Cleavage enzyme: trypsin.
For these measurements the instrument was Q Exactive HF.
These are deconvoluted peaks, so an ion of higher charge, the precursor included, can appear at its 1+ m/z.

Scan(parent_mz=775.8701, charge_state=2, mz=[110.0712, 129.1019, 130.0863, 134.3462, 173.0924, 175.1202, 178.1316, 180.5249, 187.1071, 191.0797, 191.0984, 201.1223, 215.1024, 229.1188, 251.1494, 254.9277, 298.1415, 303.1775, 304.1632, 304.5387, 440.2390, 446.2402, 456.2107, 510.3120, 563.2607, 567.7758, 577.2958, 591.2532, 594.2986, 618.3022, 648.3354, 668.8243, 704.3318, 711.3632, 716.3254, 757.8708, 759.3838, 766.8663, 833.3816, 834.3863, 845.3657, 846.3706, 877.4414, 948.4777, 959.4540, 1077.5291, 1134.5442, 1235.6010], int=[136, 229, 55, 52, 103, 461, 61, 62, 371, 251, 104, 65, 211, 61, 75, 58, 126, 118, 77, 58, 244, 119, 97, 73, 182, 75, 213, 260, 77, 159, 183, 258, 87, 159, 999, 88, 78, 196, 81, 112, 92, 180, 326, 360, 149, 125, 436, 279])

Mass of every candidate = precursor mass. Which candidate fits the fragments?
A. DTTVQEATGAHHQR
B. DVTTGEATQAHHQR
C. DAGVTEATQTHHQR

Selected: B, DVTTGEATQAHHQR. The number of matched b and y ions is 9 for A, 14 for B and 4 for C.

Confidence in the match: almost certain
Matched peaks: 175.1202 = y1; 303.1775 = y2; 440.2390 = y3; 577.2958 = y4; 648.3354 = y5; 877.4414 = y7; 948.4777 = y8; 1077.5291 = y9; 1134.5442 = y10; 567.7758 = y10^2; 1235.6010 = y11; 618.3022 = y11^2; 668.8243 = y12^2; 215.1024 = b2; 298.1415 = b3-18; 456.2107 = b5-18; 187.1071 = a2; 766.8663 = prec-18^2; 173.0924 = internal AT; 201.1223 = internal VT; 110.0712 = imm H